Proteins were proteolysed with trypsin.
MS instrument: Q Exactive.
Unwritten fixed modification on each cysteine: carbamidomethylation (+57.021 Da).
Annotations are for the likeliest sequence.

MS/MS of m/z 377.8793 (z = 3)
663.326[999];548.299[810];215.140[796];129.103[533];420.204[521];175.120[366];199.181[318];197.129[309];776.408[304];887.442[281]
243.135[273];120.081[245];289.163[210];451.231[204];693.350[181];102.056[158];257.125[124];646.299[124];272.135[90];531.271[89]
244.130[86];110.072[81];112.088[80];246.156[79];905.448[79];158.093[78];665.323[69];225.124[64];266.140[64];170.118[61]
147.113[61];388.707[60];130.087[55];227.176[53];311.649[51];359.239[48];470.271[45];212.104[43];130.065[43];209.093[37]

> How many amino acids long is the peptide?
A total of 9 residues.

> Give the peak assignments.
mz,ion
175.120,y1+ +R
289.163,y2+ +N
420.204,y3+ +M
548.299,y4+ +K
663.326,y5+ +D
776.408,y6+ +I
388.707,y6++
905.448,y7+ +E
227.176,b2+ +LL
158.093,y1-NH3+
272.135,y2-NH3+
531.271,y4-NH3+
266.140,y4-NH3++
646.299,y5-NH3+
887.442,y7-H2O+
199.181,a2+
215.140,int(LE-CO)
225.124,int(LE-H2O)
243.135,int(LE)
244.130,int(DK)
102.056,imm E
112.088,imm R-NH3

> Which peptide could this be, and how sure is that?
  LLEIDKMNR: firm

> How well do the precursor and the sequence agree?
m/z calculated: 377.8779. Resulting error: +3.8 ppm.

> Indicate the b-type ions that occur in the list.
b2.

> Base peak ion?
At m/z 663.326 the ion is y5+, which denotes the last 5 residues (DKMNR), charge 1+.